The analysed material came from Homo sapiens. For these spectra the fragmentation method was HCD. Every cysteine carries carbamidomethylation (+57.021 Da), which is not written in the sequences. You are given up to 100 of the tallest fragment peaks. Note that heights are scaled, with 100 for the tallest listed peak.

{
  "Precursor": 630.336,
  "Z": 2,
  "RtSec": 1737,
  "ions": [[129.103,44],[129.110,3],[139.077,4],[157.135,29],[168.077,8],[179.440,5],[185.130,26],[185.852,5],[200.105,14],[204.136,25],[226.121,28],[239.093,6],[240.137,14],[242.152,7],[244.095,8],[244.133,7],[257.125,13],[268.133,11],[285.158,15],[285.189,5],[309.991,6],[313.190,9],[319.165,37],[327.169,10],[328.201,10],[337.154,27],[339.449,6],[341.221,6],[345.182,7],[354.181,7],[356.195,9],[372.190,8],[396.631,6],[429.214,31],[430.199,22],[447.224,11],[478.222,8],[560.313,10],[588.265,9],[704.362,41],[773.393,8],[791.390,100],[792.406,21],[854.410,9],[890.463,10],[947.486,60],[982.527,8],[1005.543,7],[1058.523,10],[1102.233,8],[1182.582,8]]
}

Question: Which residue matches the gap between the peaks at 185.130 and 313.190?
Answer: A difference of 128.060 is observed; it matches glutamine (Q), residue mass 128.059.

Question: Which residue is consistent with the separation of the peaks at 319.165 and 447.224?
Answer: Gap of 128.059 observed, consistent with residue mass 128.059 for glutamine (Q).

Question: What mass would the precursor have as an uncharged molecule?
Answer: That works out to 1258.657 Da: (m/z − 1.00728) × 2.

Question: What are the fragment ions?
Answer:
m/z 791.390: y8
m/z 947.486: y10
m/z 704.362: y7
m/z 319.165: y3
m/z 429.214: y4-H2O
m/z 157.135: a2
m/z 185.130: b2
m/z 204.136: y2
m/z 430.199: y4-NH3
m/z 285.158: internal QGV
m/z 200.105: internal AQ
m/z 257.125: internal AQG
m/z 447.224: y4
m/z 1058.523: y11-NH3
m/z 890.463: y9
m/z 560.313: y5
m/z 313.190: b3
m/z 356.195: internal AQGV
m/z 244.095: internal QD
m/z 773.393: y8-H2O
m/z 372.190: internal QDK
m/z 242.152: internal IQ
m/z 244.133: internal DK
m/z 345.182: internal SGSI

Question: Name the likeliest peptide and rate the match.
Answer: IAQGVSGSIQDKG
Chance of being right: 99%

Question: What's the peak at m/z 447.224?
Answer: The peak at m/z 447.224 comes from y4, that is, the last 4 residues (QDKG), charge 1+.

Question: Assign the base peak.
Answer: m/z 791.390 is due to y8, that is, the last 8 residues (SGSIQDKG), charge 1+.